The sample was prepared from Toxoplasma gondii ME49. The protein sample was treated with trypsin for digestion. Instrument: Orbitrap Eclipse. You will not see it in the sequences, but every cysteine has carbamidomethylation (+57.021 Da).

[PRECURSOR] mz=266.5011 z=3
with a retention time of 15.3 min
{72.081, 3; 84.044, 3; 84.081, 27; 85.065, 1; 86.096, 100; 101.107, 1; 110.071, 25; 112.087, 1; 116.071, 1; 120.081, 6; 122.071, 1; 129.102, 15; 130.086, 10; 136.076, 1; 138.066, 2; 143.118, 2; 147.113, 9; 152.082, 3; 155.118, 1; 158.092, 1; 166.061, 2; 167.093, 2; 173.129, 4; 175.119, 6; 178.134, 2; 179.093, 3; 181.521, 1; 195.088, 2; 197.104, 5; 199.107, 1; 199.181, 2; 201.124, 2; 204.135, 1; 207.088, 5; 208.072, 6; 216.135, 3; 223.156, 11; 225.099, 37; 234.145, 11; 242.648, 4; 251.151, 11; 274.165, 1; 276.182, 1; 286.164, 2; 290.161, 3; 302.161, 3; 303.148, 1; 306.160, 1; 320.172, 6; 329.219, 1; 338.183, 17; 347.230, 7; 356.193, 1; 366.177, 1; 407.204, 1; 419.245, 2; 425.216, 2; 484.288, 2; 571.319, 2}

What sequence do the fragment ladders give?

The neutral mass calculated from the precursor m/z 266.5011 and charge 3+ is 796.481 Da.

Beginning at water plus a proton (19.018), read the y ions from the C-terminus:
y1 147.113: +128.095 = K
y2 234.145: +87.032 = S
y3 347.230: +113.085 = L/I
y4 484.288: +137.058 = H
y5 571.319: +87.031 = S
Going from the last y ion to the whole peptide (MH+): 226.17 = perhaps L/I + L/I

The steps fix (226.17 Da)SHLSK, where a mass stands for residues that they leave open. Any L could be I.

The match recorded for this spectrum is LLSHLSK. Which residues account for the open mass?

LL weighs 226.168, for the gap of 226.17.
Total: 796.481 Da calculated, 796.481 Da from the precursor.

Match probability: 0.99
Labelled peaks:
84.081 Imm-K-NH3
86.096 Imm-L/I
101.107 Imm-K
110.071 Imm-H
129.102 y1-H2O
130.086 y1-NH3
147.113 y1
173.129 int(LS-CO)
197.104 int(SH-CO)
199.181 a2
201.124 int(LS)
207.088 int(SH-H2O)
216.135 y2-H2O
223.156 int(HL-CO)
225.099 int(SH)
234.145 y2
242.648 y4++
251.151 int(HL)
286.164 y5++
320.172 int(LSH-H2O)
329.219 y3-H2O
338.183 int(LSH)
347.230 y3
425.216 int(SHLS)
484.288 y4
571.319 y5